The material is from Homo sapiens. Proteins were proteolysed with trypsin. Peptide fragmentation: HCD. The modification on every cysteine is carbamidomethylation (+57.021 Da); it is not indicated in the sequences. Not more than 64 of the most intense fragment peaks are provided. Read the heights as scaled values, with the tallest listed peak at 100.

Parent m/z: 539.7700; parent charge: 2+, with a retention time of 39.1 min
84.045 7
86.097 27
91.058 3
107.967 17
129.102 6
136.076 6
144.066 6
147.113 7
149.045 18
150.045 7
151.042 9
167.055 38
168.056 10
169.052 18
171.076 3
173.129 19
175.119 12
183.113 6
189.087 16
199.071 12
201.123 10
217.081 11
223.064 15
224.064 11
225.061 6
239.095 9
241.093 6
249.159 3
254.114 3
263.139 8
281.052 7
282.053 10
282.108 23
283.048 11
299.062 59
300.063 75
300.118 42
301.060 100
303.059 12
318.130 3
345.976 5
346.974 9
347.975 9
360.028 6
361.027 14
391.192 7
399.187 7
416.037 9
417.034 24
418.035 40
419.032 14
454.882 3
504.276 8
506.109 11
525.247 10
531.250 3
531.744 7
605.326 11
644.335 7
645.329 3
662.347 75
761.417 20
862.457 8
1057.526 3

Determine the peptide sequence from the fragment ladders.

Precursor m/z 539.7700, charge 2+, neutral mass 1077.525 Da.

y-ion ladder, read starting at the C-terminus, from H2O plus a proton (19.018):
y1 175.119: +156.101 = R
y3 391.192: +216.073 = possibly D + T, or E + S (order not shown)
y4 504.276: +113.084 = L/I
y5 605.326: +101.050 = T
y6 662.347: +57.021 = G
y7 761.417: +99.070 = V
y8 862.457: +101.040 = T
What remains between the final y ion and the whole peptide (MH+)? 216.08 = possibly D + T, or E + S (order not shown)

Starting from a proton (1.007), the b series reads from the N-terminus:
b2 217.081: +216.074 = possibly D + T, or E + S (order not shown)
b3 318.130: +101.049 = T

These singly charged ions give only part of the sequence: <gap 216.074>TVGTL<gap 216.073>R. Leu and Ile weigh the same, so both are written L.

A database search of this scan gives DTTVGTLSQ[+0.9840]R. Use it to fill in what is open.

DT weighs 216.075, for the gap of 216.074.
SQ[+0.9840] weighs 216.075, for the gap of 216.073.
The peptide's calculated mass is 1077.530 Da.

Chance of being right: 99%
Assignments: 86.097 = L/I immonium | 175.119 = y1 | 189.087 = a2 | 199.071 = b2-H2O | 217.081 = b2 | 300.118 = b3-H2O | 318.130 = b3 | 391.192 = y3 | 399.187 = b4-H2O | 504.276 = y4 | 605.326 = y5 | 644.335 = y6-H2O | 645.329 = y6-NH3 | 662.347 = y6 | 761.417 = y7 | 862.457 = y8